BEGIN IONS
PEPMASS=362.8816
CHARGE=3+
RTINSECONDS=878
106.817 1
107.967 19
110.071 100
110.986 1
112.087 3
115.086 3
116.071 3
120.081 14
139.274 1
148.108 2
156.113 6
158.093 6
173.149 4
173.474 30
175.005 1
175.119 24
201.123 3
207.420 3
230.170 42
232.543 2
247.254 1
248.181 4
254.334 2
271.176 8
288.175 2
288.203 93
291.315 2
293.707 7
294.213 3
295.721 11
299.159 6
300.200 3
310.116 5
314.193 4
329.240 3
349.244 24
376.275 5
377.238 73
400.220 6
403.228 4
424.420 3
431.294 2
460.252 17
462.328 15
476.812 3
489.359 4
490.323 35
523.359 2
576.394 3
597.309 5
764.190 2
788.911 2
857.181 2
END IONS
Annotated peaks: 175.119: y1+ | 288.203: y2+ | 403.228: y3+ | 460.252: y4+ | 597.309: y5+ | 299.159: y5++ | 377.238: b1+ | 490.323: b2+ | 314.193: b3++ | 400.220: b5++ | 158.093: y1-NH3+ | 271.176: y2-NH3+ | 349.244: a1+ | 462.328: a2+ | 310.116: HGD internal | 110.071: imm. H | 112.087: imm. R-NH3 | 120.081: imm. F | 230.170: tag ion
Suggested sequence: (tmt)-FLHGDIR - very strong, 99%
Mods: a TMT 6/10/11-plex tag on the N-terminus; Theoretical neutral mass: 1085.6185 Da; Precursor mass error: +4.1 ppm; Bond coverage: 6 of 6; Precursor neutral mass: 1085.623 Da; Stretches of unproven order: none

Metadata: Organism(s): Chlamydomonas reinhardtii. Sample conditions: material: extracellular vesicles from culture medium. Protein digestion was performed with trypsin. For these measurements the instrument was Orbitrap Fusion and fragmentation was done by HCD.